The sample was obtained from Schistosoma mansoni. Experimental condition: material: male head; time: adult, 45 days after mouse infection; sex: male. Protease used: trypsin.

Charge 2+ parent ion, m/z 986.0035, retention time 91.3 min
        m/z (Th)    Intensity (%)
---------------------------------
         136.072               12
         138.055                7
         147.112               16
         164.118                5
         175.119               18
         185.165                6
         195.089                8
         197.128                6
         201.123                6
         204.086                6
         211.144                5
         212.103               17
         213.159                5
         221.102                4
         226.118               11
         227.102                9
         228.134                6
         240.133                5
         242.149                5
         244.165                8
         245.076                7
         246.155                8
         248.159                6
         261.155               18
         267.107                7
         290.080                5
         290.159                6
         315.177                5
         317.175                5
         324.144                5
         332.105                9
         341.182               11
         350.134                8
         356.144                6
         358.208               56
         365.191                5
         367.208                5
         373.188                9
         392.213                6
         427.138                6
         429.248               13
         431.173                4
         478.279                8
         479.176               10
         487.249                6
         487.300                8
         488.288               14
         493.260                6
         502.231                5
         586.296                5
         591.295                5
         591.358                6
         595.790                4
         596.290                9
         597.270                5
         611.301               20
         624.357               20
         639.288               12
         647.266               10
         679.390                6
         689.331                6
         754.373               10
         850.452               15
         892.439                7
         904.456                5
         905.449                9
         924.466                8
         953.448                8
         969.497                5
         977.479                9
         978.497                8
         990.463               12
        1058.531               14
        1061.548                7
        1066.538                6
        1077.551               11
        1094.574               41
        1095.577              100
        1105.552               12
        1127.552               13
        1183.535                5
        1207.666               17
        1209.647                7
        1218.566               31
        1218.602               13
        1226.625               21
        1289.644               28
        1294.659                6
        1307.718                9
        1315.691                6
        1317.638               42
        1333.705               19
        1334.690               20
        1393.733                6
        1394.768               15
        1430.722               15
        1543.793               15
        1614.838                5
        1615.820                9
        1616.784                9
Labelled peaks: y1 = 175.119, b3 = 350.134, b4 = 479.176, y4 = 487.300, y5 = 624.357, b6-H2O = 647.266, y7 = 850.452, prec-NH3^2 = 977.479, y9-NH3 = 1077.551, y9 = 1094.574, y10 = 1207.666, b11 = 1218.602
Peptide call: FSDEVSVIPFPEHPSKR
Certainty: very high
Other candidates: none found
Formula: C90H135N23O27
Calculated mass: 1969.9898 Da
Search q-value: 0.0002
Stretches of unproven order: F1-D3, V5-V7, P9-F10, P14-K16